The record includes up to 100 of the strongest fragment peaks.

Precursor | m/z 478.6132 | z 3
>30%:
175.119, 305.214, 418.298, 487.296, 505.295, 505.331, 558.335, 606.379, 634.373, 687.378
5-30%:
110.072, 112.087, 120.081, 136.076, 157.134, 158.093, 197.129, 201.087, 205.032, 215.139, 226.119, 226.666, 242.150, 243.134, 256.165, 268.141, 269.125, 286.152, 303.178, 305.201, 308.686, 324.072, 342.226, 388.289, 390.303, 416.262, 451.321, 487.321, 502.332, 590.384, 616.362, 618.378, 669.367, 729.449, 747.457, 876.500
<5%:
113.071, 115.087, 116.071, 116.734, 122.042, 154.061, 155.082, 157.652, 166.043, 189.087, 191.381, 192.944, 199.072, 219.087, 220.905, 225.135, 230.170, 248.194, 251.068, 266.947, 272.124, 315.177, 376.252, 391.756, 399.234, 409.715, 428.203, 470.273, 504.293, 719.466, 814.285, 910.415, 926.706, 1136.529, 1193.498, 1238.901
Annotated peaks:
- R-17 immonium, 112.087
- y1-17, 158.093
- y1, 175.119
- internal-EA, 201.087
- internal-EL-28, 215.139
- internal-LQ, 242.150
- internal-EL, 243.134
- internal-AAL, 256.165
- internal-EAA, 272.124
- y2-17, 286.152
- y2, 303.178
- tag ion, 305.214
- a1, 390.303
- y3-17, 399.234
- y3, 416.262
- b1, 418.298
- y4-17, 470.273
- y4, 487.296
- b2-18, 487.321
- b2, 505.331
- y5, 558.335
- a3, 606.379
- b3-18, 616.362
- b3, 634.373
- y6-18, 669.367
- y6, 687.378
- a4, 719.466
- b4-18, 729.449
- b4, 747.457
- b5, 876.500
Assignment: [TMTpro]-LSELEAALQR (prob. 99%)
PTMs: a TMTpro tag on the N-terminus | Chemical formula: C56[13C]7H109N15[15N]2O20 | Explained intensity: 65% | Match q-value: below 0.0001 | Protein: Keratin, type II cytoskeletal 8 (KRT8, P05787) | Species: Homo sapiens | Precursor neutral mass: 1432.818 Da | Residues the ladder does not order: none

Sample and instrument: In terms of species, the sample is from Homo sapiens. Protease used: trypsin. Measured on Orbitrap Exploris 480 (HCD).